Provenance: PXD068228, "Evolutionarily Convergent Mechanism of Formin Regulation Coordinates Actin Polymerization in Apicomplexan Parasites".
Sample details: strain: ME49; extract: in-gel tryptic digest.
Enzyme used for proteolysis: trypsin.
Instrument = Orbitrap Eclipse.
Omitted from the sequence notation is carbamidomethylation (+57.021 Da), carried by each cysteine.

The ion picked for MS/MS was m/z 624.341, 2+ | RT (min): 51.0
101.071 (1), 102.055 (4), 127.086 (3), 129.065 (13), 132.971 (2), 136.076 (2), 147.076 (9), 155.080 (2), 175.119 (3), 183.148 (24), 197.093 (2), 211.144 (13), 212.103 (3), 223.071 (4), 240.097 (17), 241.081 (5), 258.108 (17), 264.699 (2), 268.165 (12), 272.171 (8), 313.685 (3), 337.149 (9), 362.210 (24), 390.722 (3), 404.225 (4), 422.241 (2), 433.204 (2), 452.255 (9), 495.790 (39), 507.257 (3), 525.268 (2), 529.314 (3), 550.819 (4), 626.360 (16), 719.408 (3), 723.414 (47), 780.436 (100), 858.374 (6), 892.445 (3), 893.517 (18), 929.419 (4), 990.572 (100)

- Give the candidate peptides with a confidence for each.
  EQPLGPPSGIPR
Probability: 0.99
Other candidates: none in contention

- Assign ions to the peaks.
  101.07 imm Q, 102.06 a1, 127.09 internal GP-CO, 155.08 internal GP, 175.12 y1, 183.15 internal PL-CO, 211.14 internal PL, 240.10 b2-H2O, 241.08 b2-NH3, 258.11 b2, 268.17 internal PLG, 272.17 y2, 313.69 y6(2+), 337.15 b3-H2O, 362.21 y7(2+), 390.72 y8(2+), 495.79 y10(2+), 507.26 b5-H2O, 525.27 b5, 529.31 y5, 550.82 y11-H2O(2+), 626.36 y6, 723.41 y7, 780.44 y8, 893.52 y9, 990.57 y10

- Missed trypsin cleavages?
  It has none.

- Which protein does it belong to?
  Rhoptry kinase family protein ROP40 (Incomplete catalytic triad) (ROP40, S8G8N6), residues 108 to 119.

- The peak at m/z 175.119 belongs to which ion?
  Assignment for m/z 175.119: y1, i.e. the last residue (R), charge 1+.